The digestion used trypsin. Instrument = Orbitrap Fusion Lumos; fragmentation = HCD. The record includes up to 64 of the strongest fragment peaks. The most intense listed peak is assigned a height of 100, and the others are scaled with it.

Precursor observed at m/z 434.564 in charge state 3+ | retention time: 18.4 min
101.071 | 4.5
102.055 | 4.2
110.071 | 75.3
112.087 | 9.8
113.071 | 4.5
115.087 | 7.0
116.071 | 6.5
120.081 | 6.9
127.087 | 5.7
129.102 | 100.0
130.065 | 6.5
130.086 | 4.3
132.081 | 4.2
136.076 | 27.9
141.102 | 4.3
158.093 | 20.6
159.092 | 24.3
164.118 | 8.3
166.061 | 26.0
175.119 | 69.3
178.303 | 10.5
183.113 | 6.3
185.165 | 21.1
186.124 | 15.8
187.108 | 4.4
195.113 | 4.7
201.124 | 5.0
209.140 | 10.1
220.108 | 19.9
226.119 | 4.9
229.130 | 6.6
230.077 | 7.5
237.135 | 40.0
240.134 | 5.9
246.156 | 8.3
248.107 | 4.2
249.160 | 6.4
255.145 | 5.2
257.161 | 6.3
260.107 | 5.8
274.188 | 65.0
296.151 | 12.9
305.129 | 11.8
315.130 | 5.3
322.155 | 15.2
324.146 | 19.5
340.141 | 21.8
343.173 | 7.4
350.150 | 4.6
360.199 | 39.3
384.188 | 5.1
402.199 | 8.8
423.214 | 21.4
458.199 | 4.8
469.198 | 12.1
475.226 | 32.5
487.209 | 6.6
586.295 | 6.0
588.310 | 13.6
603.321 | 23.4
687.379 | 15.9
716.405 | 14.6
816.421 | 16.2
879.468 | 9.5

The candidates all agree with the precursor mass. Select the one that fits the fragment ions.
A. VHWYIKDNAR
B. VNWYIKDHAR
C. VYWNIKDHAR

A, that is, VHWYIKDNAR. Ion matches (b and y): 9 for A, 2 for B and 2 for C.

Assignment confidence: high, 99%
Peak annotations: 110.071: imm H | 112.087: imm R-NH3 | 136.076: imm Y | 158.093: y1-NH3 | 159.092: imm W | 175.119: y1 | 209.140: a2 | 229.130: y2-NH3 | 230.077: internal DN | 237.135: b2 | 246.156: y2 | 296.151: internal HW-CO | 322.155: internal WY-CO | 324.146: internal HW | 343.173: y3-NH3 | 350.150: internal WY | 360.199: y3 | 423.214: b3 | 458.199: y4-NH3 | 475.226: y4 | 487.209: internal HWY | 586.295: y5-NH3 | 603.321: y5 | 716.405: y6 | 879.468: y7